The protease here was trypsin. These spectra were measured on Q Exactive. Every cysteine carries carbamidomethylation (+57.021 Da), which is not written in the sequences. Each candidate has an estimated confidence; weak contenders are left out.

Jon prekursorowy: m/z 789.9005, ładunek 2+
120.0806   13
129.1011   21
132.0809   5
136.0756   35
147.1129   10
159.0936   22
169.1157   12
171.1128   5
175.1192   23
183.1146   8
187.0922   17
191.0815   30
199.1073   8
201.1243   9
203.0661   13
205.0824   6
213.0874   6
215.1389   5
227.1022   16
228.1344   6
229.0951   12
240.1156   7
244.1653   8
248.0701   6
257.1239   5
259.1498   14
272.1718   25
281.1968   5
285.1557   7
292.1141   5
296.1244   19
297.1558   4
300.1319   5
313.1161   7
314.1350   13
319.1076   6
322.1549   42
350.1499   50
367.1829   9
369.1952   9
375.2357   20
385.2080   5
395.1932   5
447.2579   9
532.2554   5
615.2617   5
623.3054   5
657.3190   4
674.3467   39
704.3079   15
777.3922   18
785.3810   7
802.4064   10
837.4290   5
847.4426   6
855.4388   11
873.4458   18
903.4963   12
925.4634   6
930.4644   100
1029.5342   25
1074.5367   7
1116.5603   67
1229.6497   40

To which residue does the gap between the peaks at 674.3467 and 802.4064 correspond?
Gap: 128.0597 | Match: glutamine (Q) | Residue mass: 128.0586

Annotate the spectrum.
[(175.12, "y1"), (375.24, "y3"), (674.35, "y6"), (802.41, "y7"), (873.45, "y8"), (930.46, "y9"), (1029.53, "y10"), (1116.56, "y11"), (1229.65, "y12"), (350.15, "b2"), (777.39, "b7"), (657.32, "y6-NH3"), (785.38, "y7-NH3"), (855.44, "y8-H2O"), (532.26, "b4-H2O"), (322.15, "a2"), (183.11, "internal LS-H2O"), (201.12, "internal LS"), (203.07, "internal SD"), (228.13, "internal VGA"), (257.12, "internal GAQ"), (297.16, "internal AQP"), (136.08, "imm Y"), (159.09, "imm W")]

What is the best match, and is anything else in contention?
YWLSVGAQPSDTVR 0.99